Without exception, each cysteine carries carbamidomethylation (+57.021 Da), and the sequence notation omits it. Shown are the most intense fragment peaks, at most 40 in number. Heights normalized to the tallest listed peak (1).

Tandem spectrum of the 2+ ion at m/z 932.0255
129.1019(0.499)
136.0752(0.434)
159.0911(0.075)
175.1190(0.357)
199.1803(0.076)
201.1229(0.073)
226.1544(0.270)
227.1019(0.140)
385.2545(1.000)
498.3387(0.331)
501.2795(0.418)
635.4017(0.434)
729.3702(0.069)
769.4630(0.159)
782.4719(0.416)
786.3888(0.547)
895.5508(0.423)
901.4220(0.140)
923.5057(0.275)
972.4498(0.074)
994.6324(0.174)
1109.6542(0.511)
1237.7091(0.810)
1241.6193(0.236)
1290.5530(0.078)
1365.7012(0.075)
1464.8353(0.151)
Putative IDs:
- VGLENLQDVLFHLPLR [highly likely, 85%]
- VGLENIQDVLFHLPLR [less likely, 10%]
Mass alone cannot separate the I and L versions.
PTMs: none
Intensity explained: 66%
Cleavages seen: 10 of 15
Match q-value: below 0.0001
Protein: ATP-dependent DNA helicase RecG (recG, Q88C73)
Location: 26-41
Precursor neutral mass: 1862.036 Da
Order not fixed by the main ion series: V1-E4, N5-L6, P14-L15
Marked peaks (top candidate):
129.1019,a2
175.1190,y1
385.2545,y3
498.3387,y4
635.4017,y5
782.4719,y6
895.5508,y7
923.5057,prec-17^2+
994.6324,y8
1109.6542,y9
1237.7091,y10
1365.7012,b12
1464.8353,y12

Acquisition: Organism: Pseudomonas putida KT2440. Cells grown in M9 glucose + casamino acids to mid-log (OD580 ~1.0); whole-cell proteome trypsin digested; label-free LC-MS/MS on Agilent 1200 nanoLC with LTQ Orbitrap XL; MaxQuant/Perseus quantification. Conditions of this sample: strain: PaW85 (KT2440 isogenic); material: whole cells; genotype: wild type; medium: M9 glucose + casamino acids; time: mid-log phase. Cleaved with trypsin. Source instrument: LTQ Orbitrap XL.